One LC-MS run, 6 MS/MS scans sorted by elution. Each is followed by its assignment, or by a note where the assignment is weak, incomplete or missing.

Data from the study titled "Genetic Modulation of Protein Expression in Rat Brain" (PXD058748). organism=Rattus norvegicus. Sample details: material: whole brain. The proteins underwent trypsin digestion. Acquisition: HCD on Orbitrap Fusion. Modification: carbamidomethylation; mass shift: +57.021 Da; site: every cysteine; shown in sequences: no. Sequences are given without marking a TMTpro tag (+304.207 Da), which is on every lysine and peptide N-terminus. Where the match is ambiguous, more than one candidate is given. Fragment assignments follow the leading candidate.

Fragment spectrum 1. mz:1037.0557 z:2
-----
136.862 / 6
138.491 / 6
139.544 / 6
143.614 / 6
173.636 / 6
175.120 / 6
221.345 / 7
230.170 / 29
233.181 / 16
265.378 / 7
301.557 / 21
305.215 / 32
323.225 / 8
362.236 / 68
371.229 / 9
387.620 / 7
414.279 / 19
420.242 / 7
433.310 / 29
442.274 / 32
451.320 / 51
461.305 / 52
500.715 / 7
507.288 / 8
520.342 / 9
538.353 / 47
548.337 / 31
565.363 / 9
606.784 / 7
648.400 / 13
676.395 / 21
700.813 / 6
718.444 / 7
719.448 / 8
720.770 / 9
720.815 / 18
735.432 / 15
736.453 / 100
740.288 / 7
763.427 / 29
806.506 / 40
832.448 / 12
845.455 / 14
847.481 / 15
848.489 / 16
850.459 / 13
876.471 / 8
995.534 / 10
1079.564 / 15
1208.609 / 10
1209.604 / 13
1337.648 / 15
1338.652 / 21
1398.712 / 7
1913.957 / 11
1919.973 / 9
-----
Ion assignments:
mz,ion
736.45,y(4)
362.24,b(1)
461.31,b(2)
451.32,y(1)
538.35,y(2)
305.22,whole tag
548.34,b(3)
433.31,a(2)
763.43,b(5)
676.40,b(4)
1338.65,b(10) 13C
848.49,y(5)-H2O 13C
1337.65,b(10)
847.48,y(5)-H2O
1079.56,b(8)
735.43,a(5)
648.40,a(4)
850.46,b(6)
1209.60,b(9) 13C
832.45,b(6)-H2O
1208.61,b(9)
520.34,a(3)
718.44,y(4)-H2O
Proposed peptide: GVSQSSTQEEPTSK
Confidence: high
Alternative assignments: n/a
Calculated monoisotopic mass: 2072.0883 Da; Precursor error: +4.1 ppm

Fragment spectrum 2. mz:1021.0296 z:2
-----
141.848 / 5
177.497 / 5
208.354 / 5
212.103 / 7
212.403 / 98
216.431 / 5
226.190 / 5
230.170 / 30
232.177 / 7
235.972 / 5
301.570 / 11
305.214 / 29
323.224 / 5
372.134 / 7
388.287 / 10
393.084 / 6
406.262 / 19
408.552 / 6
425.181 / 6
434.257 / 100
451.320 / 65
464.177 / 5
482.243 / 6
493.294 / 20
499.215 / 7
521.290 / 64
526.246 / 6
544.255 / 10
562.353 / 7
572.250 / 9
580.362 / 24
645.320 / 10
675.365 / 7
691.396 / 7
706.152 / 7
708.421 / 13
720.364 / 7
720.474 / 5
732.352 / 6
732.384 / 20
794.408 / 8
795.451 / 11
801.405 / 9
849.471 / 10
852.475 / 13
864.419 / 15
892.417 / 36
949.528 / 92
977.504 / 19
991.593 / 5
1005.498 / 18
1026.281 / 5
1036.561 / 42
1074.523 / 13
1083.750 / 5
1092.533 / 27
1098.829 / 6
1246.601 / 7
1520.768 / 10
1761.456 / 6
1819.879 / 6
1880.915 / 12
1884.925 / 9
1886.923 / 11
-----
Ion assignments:
mz,ion
434.26,b(1)
949.53,y(6)
451.32,y(1)
521.29,b(2)
1036.56,y(7)
892.42,b(6)
305.21,whole tag
1092.53,b(8)
580.36,y(2)
493.29,a(2)
732.38,b(5)
406.26,a(1)
977.50,a(7)
1005.50,b(7)
864.42,a(6)
1074.52,b(8)-H2O
852.48,y(5)
708.42,y(3)
795.45,y(4)
1520.77,y(12)
572.25,internal PGGCIS
1246.60,b(10)
372.13,internal PGGC
212.10,internal PGG
675.37,b(4)
499.22,internal PGSQE
562.35,y(2)-H2O
691.40,y(3)-NH3
Proposed peptide: ESPGGCISPGSQEK
Confidence: high
Alternative assignments: n/a
Calculated monoisotopic mass: 2040.0443 Da; Precursor error: +0.2 ppm

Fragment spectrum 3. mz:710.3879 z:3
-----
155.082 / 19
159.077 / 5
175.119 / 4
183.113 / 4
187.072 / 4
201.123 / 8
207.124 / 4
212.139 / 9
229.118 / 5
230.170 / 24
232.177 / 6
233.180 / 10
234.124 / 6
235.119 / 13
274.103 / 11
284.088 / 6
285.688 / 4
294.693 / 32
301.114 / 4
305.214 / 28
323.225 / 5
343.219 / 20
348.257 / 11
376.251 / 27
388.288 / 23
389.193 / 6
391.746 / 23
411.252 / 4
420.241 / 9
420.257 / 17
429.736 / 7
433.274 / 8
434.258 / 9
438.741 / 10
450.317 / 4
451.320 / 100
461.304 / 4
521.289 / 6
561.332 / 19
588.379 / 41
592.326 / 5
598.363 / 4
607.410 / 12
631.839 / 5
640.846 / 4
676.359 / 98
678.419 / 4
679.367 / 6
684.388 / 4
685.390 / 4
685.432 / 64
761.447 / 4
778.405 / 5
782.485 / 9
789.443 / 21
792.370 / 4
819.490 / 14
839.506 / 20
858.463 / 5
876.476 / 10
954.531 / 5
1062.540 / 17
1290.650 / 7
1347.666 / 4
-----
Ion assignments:
mz,ion
451.32,y(1)
676.36,b(4)
685.43,y(3)
588.38,y(2)
294.69,y(2)^2+
305.21,whole tag
376.25,b(1)
391.75,y(4)^2+
789.44,b(5)
839.51,y(5)
343.22,y(3)^2+
561.33,b(3)
155.08,internal GP
1062.54,b(8)
420.26,y(5)^2+
235.12,internal PH
348.26,a(1)
274.10,internal SAD
876.48,b(6)
782.49,y(4)
433.27,b(2)
201.12,internal IS
1290.65,b(10)
389.19,internal GPPH
858.46,b(6)-H2O
159.08,internal SA
229.12,internal DI
954.53,y(6)
301.11,internal GQD
761.45,a(5)
207.12,internal PH-CO
1347.67,b(11)
183.11,internal IS-H2O
187.07,internal AD
Proposed peptide: AGQDISADLDGPPHK
Confidence: high
Alternative assignments: n/a
Calculated monoisotopic mass: 2128.1410 Da; Precursor error: +0.4 ppm

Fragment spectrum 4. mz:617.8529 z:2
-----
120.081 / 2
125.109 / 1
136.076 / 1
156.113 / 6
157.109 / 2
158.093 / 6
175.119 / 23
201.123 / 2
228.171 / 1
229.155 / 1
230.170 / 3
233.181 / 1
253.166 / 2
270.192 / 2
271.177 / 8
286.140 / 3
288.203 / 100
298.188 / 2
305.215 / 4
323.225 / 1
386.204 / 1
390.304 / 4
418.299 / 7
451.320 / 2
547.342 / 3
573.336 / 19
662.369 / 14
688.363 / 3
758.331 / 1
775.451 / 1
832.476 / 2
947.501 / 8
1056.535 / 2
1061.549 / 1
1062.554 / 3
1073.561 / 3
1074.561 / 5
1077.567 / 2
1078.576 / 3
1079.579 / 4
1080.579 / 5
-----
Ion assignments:
mz,ion
288.20,y(2)
175.12,y(1)
573.34,y(5)
662.37,b(3)
271.18,y(2)-NH3
947.50,b(6)
418.30,b(1)
158.09,y(1)-NH3
305.22,whole tag
390.30,a(1)
547.34,b(2)
688.36,y(6)
286.14,internal DLG
157.11,y(1)-H2O
270.19,y(2)-H2O
832.48,b(5)
775.45,b(4)
386.20,y(3)-NH3
Proposed peptide: LEDLGDLR
Confidence: high
Alternative assignments: n/a
Calculated monoisotopic mass: 1233.6890 Da; Precursor error: +1.9 ppm

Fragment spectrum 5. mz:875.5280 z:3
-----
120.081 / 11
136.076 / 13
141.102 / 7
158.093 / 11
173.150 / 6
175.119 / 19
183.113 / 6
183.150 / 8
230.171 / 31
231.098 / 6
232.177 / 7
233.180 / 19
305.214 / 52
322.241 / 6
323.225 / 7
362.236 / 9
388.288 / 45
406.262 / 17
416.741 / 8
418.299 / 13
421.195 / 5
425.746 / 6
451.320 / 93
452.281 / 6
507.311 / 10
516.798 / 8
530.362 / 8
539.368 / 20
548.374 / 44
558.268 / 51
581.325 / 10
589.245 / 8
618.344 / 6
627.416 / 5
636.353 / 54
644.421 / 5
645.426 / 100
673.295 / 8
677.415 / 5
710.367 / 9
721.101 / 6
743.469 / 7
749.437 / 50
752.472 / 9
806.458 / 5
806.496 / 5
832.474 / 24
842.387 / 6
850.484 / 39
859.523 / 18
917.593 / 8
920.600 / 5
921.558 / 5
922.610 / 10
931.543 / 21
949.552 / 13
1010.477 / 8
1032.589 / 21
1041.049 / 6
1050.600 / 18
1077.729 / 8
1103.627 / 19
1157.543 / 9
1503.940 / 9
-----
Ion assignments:
mz,ion
645.43,y(3)
451.32,y(1)
636.35,b(3)
305.21,whole tag
749.44,b(4)
548.37,y(2)
850.48,b(5)
832.47,b(5)-H2O
931.54,b(6)-H2O
1032.59,b(7)-H2O
539.37,y(4)^2+
1103.63,b(8)-H2O
859.52,internal PLTDK
1050.60,b(7)
406.26,b(1)
949.55,b(6)
507.31,b(2)
752.47,y(8)^2+
1503.94,y(8)
530.36,y(2)-H2O
1077.73,y(4)
743.47,y(8)-H2O^2+
618.34,b(3)-H2O
231.10,internal TE
627.42,y(3)-H2O
921.56,a(6)
Proposed peptide: TTELTVTAPLTDKPPK
Confidence: high
Alternative assignments: n/a
Calculated monoisotopic mass: 2623.5618 Da; Precursor error: +0.1 ppm

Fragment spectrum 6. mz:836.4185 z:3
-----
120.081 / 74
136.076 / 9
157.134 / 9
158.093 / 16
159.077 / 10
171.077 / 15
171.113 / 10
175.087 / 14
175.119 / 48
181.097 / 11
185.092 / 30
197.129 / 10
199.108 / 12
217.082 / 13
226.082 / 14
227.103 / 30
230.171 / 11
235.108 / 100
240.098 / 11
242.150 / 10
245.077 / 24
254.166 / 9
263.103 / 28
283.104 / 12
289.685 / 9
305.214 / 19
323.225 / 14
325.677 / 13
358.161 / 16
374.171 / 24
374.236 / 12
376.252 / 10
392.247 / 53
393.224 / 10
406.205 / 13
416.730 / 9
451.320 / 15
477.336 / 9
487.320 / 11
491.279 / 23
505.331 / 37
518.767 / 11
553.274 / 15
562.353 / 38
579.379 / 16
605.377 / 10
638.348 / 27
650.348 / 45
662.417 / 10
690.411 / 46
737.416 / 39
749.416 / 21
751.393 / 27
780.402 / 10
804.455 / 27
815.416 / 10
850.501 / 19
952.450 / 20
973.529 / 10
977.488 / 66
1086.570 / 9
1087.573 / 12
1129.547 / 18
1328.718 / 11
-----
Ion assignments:
mz,ion
120.08,imm F
977.49,y(8)
175.12,y(1)
737.42,b(4)
638.35,b(3)
751.39,y(6)
374.17,internal PEF
491.28,b(2)
850.50,b(5)
305.21,whole tag
158.09,y(1)-NH3
376.25,b(1)
Proposed peptide: ADFVLM[Oxidation]DTVSMPEFMANLR
Confidence: low
Alternative assignments: ADFVLMDTVSM[Oxidation]PEFMANLR [low]
Positional isomers that this scan does not fully resolve.